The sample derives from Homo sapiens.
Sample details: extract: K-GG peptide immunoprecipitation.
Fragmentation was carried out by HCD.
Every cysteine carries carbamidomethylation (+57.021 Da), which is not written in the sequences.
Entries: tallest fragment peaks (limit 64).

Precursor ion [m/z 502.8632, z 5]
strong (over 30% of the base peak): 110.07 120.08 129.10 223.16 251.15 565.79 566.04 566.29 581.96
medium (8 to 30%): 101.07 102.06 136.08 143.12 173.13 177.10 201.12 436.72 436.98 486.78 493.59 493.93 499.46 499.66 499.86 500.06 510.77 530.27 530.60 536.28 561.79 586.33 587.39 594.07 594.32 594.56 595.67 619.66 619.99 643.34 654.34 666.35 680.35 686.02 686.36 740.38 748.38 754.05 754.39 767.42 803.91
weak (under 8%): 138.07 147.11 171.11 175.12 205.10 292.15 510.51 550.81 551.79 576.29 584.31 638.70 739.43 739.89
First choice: HIGFQALHQFCAQHGRPPRPR
Certainty: firm
Alternatives: none
Mods: only the fixed ones | Formula: C111H168N40O26S | Calculated monoisotopic mass: 2509.2774 Da | Precursor error: +0.9 ppm | Intensity explained: 58% | Cleavages seen: 12 of 20 | Organism: Homo sapiens | Neutral mass: 2509.280 Da | Order not fixed by the main ion series: H1-I2, G3-F4, H14-P20
Annotation:
175.12  y1 +R
486.78  y8 2+
550.81  y9 2+ +Q
586.33  y10 2+ +A
666.35  y11 2+ +C
739.89  y12 2+ +F
493.59  y12 3+
803.91  y13 2+ +Q
536.28  y13 3+
581.96  y14 3+ +H
619.66  y15 3+ +L
643.34  y16 3+ +A
686.02  y17 3+ +Q
754.05  y19 3+ +GF
251.15  b2 +HI
292.15  b5 2+ +GFQ
654.34  b6 +A
767.42  b7 +L
223.16  a2
499.46  precursor-NH3 5+
143.12  internal IG-CO
171.11  internal IG
177.10  internal GF-CO
205.10  internal GF
101.07  immonium Q
110.07  immonium H
120.08  immonium F
493.93  y12 3+ M+1
499.66  precursor-NH3 5+ M+1
499.86  precursor-NH3 5+ M+2
500.06  precursor-NH3 5+ M+3
619.99  y15 3+ M+1
686.36  y17 3+ M+1
754.39  y19 3+ M+1